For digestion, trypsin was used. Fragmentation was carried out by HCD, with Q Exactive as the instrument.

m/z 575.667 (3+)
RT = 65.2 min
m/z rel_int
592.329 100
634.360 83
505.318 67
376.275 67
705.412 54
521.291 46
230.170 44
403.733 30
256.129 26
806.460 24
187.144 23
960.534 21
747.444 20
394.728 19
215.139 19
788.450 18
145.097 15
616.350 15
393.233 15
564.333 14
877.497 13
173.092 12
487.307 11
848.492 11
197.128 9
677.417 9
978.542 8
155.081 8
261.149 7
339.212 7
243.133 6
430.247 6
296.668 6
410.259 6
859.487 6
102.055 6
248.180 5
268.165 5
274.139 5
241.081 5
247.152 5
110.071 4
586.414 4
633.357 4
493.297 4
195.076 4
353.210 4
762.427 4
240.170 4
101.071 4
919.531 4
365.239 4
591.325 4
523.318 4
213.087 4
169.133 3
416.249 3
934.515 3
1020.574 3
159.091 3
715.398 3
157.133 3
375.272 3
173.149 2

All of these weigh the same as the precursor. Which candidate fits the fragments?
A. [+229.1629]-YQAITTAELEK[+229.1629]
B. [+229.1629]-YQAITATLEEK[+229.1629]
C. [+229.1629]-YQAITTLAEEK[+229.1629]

[+229.1629]-YQAITATLEEK[+229.1629], listed as B. b and y ion matches: 11 for A, 14 for B and 10 for C.

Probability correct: 0.99
Peak annotations: imm. Q at 101.071; imm. E at 102.055; int. TA-CO at 145.097; int. TA-H2O at 155.081; int. TA at 173.092; int. IT-CO at 187.144; int. IT-H2O at 197.128; int. IT at 215.139; cleaved tag at 230.170; int. LE at 243.133; int. TAT-H2O at 256.129; int. TAT at 274.139; a1 at 365.239; y1 at 376.275; b1 at 393.233; y2-H2O at 487.307; a2 at 493.297; y2 at 505.318; b2 at 521.291; a3 at 564.333; b3 at 592.329; y3-H2O at 616.350; y3 at 634.360; a4 at 677.417; b4 at 705.412; y4 at 747.444; b5-H2O at 788.450; b5 at 806.460; y5 at 848.492; b6-H2O at 859.487; b6 at 877.497; y6 at 919.531; b7-H2O at 960.534; b7 at 978.542; y7 at 1020.574